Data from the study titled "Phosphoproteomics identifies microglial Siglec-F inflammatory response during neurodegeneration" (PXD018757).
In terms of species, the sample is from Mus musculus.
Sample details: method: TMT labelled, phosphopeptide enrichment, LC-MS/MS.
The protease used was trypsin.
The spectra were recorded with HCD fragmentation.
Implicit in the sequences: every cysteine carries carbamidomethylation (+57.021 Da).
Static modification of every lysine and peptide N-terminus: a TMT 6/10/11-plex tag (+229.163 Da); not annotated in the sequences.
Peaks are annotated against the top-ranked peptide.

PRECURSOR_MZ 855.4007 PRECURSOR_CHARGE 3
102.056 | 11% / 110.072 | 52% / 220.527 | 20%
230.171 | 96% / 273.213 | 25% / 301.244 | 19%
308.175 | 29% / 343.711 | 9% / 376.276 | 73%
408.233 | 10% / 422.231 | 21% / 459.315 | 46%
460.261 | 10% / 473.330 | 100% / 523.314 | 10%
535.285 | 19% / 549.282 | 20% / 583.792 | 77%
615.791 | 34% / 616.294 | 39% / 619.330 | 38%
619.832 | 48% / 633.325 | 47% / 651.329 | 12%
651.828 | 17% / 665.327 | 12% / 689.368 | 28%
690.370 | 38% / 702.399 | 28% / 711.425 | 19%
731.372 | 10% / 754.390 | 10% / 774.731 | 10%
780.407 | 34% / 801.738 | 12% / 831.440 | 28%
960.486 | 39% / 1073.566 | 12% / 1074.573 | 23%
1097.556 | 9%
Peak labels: 230.171 -> whole tag; 376.276 -> y1; 459.315 -> y2-CH4SO; 616.294 -> b9-H3PO4(2+)+i; 960.486 -> y6-CH4SO; 615.791 -> b9-H3PO4(2+); 308.175 -> b3(2+); 702.399 -> y4-CH4SO; 831.440 -> y5-CH4SO; 422.231 -> b5(2+); 1073.566 -> y7-CH4SO; 665.327 -> b10-H3PO4(2+); 102.056 -> E immonium; 523.314 -> y2; 1097.556 -> b8-CH4SO
Assignment: NRDVEM(ox)GNS(ph)VIEENEM(ox)K, probability 0.90
Mods: oxidation on M6, phosphorylation on S9 and oxidation on M16; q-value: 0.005